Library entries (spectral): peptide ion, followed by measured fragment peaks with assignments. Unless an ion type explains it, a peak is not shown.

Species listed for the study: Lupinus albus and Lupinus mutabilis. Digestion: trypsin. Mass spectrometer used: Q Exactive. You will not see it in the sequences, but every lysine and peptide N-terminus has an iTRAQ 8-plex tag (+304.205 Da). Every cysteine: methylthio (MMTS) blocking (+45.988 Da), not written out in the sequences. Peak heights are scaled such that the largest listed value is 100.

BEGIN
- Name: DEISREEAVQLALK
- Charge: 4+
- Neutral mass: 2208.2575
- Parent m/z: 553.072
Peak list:
1. (102.054,7) = E immonium
2. (305.211,5) = whole tag
3. (420.239,55) = b1
4. (451.317,52) = y1
5. (564.399,35) = y2
6. (582.296,27) = b7++
7. (617.817,96) = b8++
8. (635.437,16) = y3
9. (667.349,60) = b9++
10. (731.379,100) = b10++
11. (748.517,6) = y4
12. (787.920,21) = b11++
13. (823.438,7) = b12++
14. (1333.680,4) = b9
END
Conf.: 0.95

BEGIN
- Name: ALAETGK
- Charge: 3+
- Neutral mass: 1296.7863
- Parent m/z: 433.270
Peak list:
1. (254.674,5) = y2++
2. (296.194,3) = y3-H2O++
3. (305.213,24) = whole tag
4. (376.250,100) = b1
5. (451.318,48) = y1
6. (461.343,12) = a2
7. (489.334,71) = b2
8. (508.340,54) = y2
9. (560.373,41) = b3
10. (609.388,22) = y3
11. (661.418,5) = a4
12. (689.414,21) = b4
13. (720.417,7) = y4-H2O
14. (738.426,4) = y4
END
Conf.: 0.98